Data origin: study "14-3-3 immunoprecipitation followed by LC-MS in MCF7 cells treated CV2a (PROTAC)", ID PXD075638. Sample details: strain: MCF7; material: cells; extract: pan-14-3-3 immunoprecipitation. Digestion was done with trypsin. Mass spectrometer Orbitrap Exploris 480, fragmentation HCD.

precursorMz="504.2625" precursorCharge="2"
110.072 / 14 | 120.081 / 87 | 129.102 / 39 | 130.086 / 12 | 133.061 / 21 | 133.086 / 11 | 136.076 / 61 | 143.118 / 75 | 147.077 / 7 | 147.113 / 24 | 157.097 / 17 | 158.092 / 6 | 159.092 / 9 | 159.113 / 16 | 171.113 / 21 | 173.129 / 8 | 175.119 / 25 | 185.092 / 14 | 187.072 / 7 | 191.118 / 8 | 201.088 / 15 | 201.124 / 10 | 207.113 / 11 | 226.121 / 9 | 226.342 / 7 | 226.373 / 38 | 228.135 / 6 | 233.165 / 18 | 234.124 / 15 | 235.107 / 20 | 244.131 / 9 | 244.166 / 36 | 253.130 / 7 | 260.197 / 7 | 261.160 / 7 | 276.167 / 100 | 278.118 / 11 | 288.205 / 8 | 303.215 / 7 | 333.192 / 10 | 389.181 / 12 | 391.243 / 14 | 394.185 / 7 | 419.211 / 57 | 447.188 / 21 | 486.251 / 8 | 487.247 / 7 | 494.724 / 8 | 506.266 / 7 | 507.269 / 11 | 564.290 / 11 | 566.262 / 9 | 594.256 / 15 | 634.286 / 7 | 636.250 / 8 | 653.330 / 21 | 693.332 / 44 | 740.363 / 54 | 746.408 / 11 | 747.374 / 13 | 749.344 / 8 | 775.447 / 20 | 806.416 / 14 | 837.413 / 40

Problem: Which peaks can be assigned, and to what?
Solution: 147.11 y1, 244.17 y2, 506.27 y4, 653.33 y5, 740.36 y6, 837.41 y7, 419.21 y7(2+), 171.11 b2, 129.10 y1-18, 130.09 y1-17, 143.12 a2, 447.19 internal PSFD, 594.26 internal PSFDF, 120.08 imm(F)

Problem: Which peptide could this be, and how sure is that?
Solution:
- AVPSFDFPK | near certain

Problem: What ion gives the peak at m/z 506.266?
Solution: The peak at m/z 506.266 comes from y4, that is, the last 4 residues (DFPK), charge 1+.